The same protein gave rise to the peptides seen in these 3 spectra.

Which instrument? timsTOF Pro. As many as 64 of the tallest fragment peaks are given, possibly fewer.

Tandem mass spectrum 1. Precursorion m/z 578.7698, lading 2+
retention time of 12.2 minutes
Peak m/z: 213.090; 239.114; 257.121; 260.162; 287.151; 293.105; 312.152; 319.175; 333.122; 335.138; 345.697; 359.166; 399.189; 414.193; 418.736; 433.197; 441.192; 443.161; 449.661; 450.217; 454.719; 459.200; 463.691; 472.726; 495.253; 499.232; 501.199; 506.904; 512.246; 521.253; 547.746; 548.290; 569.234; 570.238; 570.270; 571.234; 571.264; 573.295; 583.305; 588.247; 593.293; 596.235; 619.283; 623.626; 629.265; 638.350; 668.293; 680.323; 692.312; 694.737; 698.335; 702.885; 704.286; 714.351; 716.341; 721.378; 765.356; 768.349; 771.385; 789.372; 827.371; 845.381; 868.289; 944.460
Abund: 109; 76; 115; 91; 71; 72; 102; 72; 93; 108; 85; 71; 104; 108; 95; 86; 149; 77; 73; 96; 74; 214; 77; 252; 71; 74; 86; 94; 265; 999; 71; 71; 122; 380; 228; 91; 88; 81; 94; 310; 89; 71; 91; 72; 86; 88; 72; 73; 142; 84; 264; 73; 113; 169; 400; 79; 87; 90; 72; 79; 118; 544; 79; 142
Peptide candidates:
#1 DPVEKEMATH, very high, 99%
Peak identities: 213.09 is b2, 239.11 is y2-H2O, 257.12 is y2, 312.15 is b3, 414.19 is y7-H2O²⁺, 441.19 is b4, 459.20 is y4, 472.73 is y8²⁺, 512.25 is y9-H2O²⁺, 521.25 is y9²⁺, 570.24 is y5-H2O, 583.31 is internal PVEKE, 588.25 is y5, 680.32 is b6-H2O, 698.34 is b6, 714.35 is internal PVEKEM, 716.34 is y6, 827.37 is y7-H2O, 845.38 is y7, 944.46 is y8

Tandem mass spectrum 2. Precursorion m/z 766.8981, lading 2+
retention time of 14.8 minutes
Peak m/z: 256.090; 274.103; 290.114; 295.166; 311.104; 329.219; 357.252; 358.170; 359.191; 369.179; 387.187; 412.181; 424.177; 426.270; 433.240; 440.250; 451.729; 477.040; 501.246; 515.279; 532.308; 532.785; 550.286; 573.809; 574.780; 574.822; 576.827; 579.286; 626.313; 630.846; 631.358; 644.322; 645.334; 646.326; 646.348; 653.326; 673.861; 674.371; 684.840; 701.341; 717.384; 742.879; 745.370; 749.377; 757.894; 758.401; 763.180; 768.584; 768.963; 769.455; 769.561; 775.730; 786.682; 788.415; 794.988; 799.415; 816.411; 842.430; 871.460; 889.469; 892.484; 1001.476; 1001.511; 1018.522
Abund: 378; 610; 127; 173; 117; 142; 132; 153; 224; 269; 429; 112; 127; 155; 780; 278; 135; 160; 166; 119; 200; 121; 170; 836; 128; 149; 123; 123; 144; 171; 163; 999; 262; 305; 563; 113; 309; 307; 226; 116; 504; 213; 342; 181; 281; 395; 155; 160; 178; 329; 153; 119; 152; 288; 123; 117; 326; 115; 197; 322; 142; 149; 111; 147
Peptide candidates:
#1 GESIKETAANVGASAK, very high, 99%
Peak identities: 256.09 is b3-H2O, 274.10 is b3, 329.22 is internal SIK, 358.17 is internal TAAN, 359.19 is y8²⁺, 369.18 is b4-H2O, 387.19 is b4, 433.24 is y5, 501.25 is b10²⁺, 515.28 is b5, 532.31 is y6, 573.81 is y12²⁺, 579.29 is b12²⁺, 626.31 is b6-H2O, 644.32 is b6, 646.35 is y7, 673.86 is y14²⁺, 684.84 is b15-H2O²⁺, 717.38 is y8, 745.37 is b7, 757.89 is p-H2O²⁺, 758.40 is p-H2O²⁺ isotope, 788.42 is y9, 816.41 is b8, 871.46 is y10-H2O, 889.47 is y10, 1001.48 is b10, 1018.52 is y11

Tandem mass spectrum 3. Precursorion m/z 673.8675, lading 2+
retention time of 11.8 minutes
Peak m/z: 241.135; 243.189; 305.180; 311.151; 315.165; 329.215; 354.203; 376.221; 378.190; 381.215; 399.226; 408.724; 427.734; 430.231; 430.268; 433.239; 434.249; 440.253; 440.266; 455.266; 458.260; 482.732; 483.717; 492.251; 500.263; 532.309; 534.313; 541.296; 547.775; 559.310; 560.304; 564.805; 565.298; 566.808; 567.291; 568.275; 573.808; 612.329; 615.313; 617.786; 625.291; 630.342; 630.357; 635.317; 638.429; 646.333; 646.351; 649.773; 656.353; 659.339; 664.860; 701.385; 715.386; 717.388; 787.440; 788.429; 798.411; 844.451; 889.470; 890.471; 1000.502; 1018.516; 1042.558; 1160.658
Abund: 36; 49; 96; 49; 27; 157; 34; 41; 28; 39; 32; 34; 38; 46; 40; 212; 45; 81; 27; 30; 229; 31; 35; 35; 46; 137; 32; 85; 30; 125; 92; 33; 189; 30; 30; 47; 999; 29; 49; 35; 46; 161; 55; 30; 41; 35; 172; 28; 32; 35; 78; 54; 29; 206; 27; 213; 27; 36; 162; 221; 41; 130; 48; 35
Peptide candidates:
#1 SIKETAANVGASAK, very high, 99%
Peak identities: 305.18 is y3, 315.17 is y7-NH3²⁺, 329.22 is b3, 376.22 is y4, 430.23 is internal KETA, 430.27 is a4, 433.24 is y5, 440.25 is b4-H2O, 458.26 is b4, 532.31 is y6, 541.30 is b5-H2O, 559.31 is b5, 564.81 is y12-H2O²⁺, 565.30 is b12²⁺, 573.81 is y12²⁺, 612.33 is b6-H2O, 630.34 is b6, 630.36 is y13²⁺, 646.35 is y7, 664.86 is p-H2O²⁺, 701.39 is b7, 717.39 is y8, 788.43 is y9, 798.41 is b8-NH3, 889.47 is y10, 1000.50 is y11-H2O, 1018.52 is y11, 1042.56 is b11

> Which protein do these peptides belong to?
LEA 4 protein (LOC101506718, E7BSD7, Cicer arietinum).

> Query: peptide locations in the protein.
GESIKETAANVGASAK (8-23), SIKETAANVGASAK (10-23), DPVEKEMATH (44-53).

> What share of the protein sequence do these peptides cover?
17% (26 of 152 residues).